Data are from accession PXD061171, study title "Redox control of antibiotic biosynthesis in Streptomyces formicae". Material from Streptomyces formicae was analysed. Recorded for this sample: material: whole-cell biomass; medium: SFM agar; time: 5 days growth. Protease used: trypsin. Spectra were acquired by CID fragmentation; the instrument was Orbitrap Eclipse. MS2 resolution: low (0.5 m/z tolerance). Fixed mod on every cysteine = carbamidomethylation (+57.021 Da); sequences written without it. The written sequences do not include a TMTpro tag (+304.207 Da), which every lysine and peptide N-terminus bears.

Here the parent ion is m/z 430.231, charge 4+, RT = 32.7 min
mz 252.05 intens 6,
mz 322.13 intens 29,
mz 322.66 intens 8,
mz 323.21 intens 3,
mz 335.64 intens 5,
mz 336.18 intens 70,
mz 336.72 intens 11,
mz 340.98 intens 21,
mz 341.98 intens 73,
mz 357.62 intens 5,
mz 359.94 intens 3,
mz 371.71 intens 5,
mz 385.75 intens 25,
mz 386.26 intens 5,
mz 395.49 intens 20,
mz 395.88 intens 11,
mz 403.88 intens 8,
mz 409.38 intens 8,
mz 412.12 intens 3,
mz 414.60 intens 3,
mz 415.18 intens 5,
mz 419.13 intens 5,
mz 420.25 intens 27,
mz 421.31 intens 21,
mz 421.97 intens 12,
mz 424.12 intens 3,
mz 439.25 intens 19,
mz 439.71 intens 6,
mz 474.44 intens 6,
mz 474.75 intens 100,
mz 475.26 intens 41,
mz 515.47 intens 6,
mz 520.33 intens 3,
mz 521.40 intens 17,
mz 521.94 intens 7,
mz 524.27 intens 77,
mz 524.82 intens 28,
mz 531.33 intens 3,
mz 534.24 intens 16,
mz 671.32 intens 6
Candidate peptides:
* DGGHVAYGAGTRPR: 90%
PTMs: only the fixed ones
Share of listed intensity explained: 49%
Cleavages seen: 7 of 13
Stretches of unproven order: A9-R14
Peak annotations: 336.18 (b4++), 357.62 (y7++), 385.75 (b5++), 395.88 (y11+++), 420.25 (b1), 439.25 (y8++), 474.75 (y9++), 524.27 (y10++), 531.33 (b8++), 534.24 (b3), 671.32 (b4)